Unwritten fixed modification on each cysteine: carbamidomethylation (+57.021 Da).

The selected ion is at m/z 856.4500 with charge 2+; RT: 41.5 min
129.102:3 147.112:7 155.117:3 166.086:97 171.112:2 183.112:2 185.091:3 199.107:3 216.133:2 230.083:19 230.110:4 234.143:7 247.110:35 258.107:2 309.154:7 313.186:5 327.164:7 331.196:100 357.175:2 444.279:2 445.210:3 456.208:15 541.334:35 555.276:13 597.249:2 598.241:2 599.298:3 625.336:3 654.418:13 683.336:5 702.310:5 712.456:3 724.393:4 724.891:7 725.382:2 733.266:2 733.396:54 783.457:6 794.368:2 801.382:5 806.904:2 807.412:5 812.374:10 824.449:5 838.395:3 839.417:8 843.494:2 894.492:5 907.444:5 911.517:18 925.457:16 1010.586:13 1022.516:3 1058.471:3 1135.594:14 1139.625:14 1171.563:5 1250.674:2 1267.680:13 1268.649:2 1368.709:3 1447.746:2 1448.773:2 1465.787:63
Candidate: VM[Oxidation]PTQEVQELPIPSK
P(correct): 99%
Modifications: oxidation on M2
Mass error: -0.5 ppm
Explained intensity: 70%
Protein: WD repeat and SOCS box-containing protein 1 (WSB1, Q9Y6I7)
Location: 398-412
Precursor neutral mass: 1710.885 Da
Order taken from the database: P3-T4
Fragment ions: 129.102 is y1-18, 147.112 is y1, 171.112 is PT-28 internal, 183.112 is b2-64, 185.091 is PS internal, 199.107 is PT internal, 216.133 is y2-18, 234.143 is y2, 247.110 is b2, 258.107 is QE internal, 309.154 is PTQ-18 internal, 313.186 is y3-18, 327.164 is PTQ internal, 331.196 is y3, 357.175 is QEV internal, 444.279 is y4, 445.210 is b4, 456.208 is PTQE internal, 541.334 is y5, 555.276 is PTQEV internal, 625.336 is y11-18^2+, 654.418 is y6, 683.336 is PTQEVQ internal, 702.310 is b6, 724.393 is y13-18^2+, 724.891 is y13-18^2+ isotope, 733.396 is y13^2+, 783.457 is y7, 801.382 is b7, 806.904 is y14^2+, 824.449 is parent-64^2+, 894.492 is y8-17, 911.517 is y8, 1010.586 is y9, 1058.471 is b9, 1139.625 is y10, 1171.563 is b10, 1267.680 is y11, 1465.787 is y13

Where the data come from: Organism(s): Homo sapiens. Enzyme used for proteolysis: trypsin. Fragmentation | HCD.